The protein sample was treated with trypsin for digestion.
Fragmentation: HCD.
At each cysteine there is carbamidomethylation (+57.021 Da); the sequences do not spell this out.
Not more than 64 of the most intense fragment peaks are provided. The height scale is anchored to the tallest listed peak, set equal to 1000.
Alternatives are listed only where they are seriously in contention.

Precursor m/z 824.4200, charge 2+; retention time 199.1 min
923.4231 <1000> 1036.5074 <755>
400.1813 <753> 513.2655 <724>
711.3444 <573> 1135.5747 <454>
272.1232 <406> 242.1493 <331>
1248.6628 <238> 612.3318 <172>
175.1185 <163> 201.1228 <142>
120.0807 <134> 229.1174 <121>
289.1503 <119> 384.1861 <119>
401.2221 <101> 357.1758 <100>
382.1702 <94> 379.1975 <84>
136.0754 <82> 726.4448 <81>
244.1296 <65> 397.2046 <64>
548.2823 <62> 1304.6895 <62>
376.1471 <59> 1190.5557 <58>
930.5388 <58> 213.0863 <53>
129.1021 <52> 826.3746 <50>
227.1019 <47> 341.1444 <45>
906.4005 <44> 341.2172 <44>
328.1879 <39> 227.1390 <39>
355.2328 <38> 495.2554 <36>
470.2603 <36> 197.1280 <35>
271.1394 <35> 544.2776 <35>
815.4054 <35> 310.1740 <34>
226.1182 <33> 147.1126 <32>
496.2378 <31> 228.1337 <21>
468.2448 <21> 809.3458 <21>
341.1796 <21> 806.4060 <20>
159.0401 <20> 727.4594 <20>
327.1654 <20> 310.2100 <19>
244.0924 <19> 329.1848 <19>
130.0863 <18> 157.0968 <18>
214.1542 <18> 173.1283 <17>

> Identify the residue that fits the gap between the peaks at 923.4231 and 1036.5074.
The match is leucine or isoleucine (L/I): gap 113.0843, residue mass 113.0841.

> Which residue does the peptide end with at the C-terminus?
R, arginine.

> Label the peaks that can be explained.
175.12: y1; 548.28: y4; 711.34: y5; 826.37: y6; 923.42: y7; 1036.51: y8; 1135.57: y9; 1248.66: y10; 159.04: b1; 272.12: b2; 400.18: b3; 513.27: b4; 612.33: b5; 384.19: y3-17; 809.35: y6-17; 906.40: y7-17; 382.17: b3-18; 495.26: b4-18; 496.24: b4-17; 244.13: a2; 213.09: int. PD; 214.15: int. LQ-28; 227.10: int. PE; 242.15: int. LQ; 310.21: int. VLP; 341.22: int. QLV; 355.23: int. LQL; 376.15: int. PDY; 120.08: immonium F; 136.08: immonium Y

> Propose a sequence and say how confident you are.
1. [Carbamyl]-DLQLVLPDYFPER: near certain